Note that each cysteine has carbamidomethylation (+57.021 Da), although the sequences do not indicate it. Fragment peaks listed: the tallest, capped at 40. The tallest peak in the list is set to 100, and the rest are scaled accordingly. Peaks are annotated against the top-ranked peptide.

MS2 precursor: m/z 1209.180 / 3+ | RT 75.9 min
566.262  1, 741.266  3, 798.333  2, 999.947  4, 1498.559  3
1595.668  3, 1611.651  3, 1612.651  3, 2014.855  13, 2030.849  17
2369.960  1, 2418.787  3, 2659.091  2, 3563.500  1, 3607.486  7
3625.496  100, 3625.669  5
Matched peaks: {"566.26": "b6", "741.27": "y6", "1498.56": "b13", "1611.65": "b14", "1612.65": "b14 iso1", "2014.86": "y17", "2659.09": "b23", "3625.50": "precursor"}
Assignment: SGHGQVAFM[+15.9949]CYDEIPPSEMQSYQLLCM[+15.9949]DGSR
Confidence in the match: 45%
Alternatives: SGHGQVAFMCYDEIPPSEM[+15.9949]QSYQLLCM[+15.9949]DGSR (15%); something unlisted (40%)
Neutral mass: 3624.518 Da

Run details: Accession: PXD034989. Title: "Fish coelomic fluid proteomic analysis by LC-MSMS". The protease used was trypsin. Acquisition was done on timsTOF Pro.